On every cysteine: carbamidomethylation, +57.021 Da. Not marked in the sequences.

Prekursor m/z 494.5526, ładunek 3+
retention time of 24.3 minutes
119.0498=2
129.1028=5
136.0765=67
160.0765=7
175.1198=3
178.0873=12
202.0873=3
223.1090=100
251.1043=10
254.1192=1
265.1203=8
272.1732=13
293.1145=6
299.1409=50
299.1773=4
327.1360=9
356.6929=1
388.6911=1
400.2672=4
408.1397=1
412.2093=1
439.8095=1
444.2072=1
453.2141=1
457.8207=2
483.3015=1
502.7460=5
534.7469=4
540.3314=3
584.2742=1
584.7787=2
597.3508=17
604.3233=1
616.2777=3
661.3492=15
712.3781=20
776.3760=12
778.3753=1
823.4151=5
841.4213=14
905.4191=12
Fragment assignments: a2 = 223.1090; Y immonium = 136.0765; internal YY-CO = 299.1409; y7-CH4SO = 712.3781; y6-CH4SO = 597.3508; y6 = 661.3492; y8-CH4SO = 841.4213; y2 = 272.1732; y7 = 776.3760; y8 = 905.4191; b2 = 251.1043; internal YY = 327.1360; internal YE-CO = 265.1203; internal YE = 293.1145; y9-CH4SO++ = 502.7460; y9++ = 534.7469; y3 = 400.2672; y1 = 175.1198; y10++ = 616.2777; y5-CH4SO = 540.3314; y8++ = 453.2141; y7++ = 388.6911; y5 = 604.3233; y8-H2O++ = 444.2072; y7-CH4SO++ = 356.6929; y10-CH4SO++ = 584.2742; internal YED = 408.1397
Possible identities:
* SYYYEDGGM(+15.99)KPR | secure
Elemental formula: C65H92N16O22S
Error: +4.5 ppm
Matched intensity: 89%
Source protein: Coiled-coil domain-containing protein 50 (CCDC50, Q8IVM0)
Position in protein: 143-154
Taxon: Homo sapiens
Residues the ladder does not order: S1-Y2, G8-M9

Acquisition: The sample analysed here came from Homo sapiens. Which fragmentation method? HCD.